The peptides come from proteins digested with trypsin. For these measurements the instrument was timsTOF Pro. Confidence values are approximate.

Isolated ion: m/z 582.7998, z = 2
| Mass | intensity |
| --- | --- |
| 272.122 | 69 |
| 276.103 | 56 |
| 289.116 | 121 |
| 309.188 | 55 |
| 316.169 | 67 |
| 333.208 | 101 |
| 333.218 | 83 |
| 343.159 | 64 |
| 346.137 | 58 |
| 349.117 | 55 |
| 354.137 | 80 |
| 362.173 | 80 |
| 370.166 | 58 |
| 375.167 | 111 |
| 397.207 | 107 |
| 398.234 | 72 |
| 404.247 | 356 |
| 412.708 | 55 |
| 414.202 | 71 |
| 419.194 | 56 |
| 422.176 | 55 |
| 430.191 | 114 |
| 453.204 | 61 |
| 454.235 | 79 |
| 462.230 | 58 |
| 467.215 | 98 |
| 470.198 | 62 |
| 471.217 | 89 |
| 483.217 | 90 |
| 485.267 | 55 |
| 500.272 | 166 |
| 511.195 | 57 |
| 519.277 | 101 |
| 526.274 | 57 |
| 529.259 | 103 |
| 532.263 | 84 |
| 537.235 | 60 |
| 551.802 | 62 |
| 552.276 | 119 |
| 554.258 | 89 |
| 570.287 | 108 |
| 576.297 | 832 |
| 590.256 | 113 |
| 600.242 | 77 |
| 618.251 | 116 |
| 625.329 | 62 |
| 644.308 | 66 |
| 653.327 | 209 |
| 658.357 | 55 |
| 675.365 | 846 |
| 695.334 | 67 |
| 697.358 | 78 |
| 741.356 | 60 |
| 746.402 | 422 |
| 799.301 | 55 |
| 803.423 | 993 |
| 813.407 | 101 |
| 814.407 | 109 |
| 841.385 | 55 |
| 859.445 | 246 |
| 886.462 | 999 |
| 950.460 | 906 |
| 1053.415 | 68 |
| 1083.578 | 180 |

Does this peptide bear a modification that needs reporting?
Yes, the peptide is modified: oxidation on M3.

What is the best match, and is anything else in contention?
TIM[Oxidation]GAVGDAVSK, 99%

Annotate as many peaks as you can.
y4 (404.247); y5 (519.277); y6 (576.297); y7 (675.365); y8 (746.402); y9 (803.423); y10 (950.460); b3 (362.173); b4 (419.194); y10-CH4SO (886.462); y10-NH3^2 (467.215); internal-VGD (272.122); internal-M[Oxidation]GA (276.103); internal-AVGD (343.159); internal-M[Oxidation]GAV (375.167)

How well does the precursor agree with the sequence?
The calculated m/z is 582.8001, so the error is -0.5 ppm.

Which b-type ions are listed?
b3 and b4.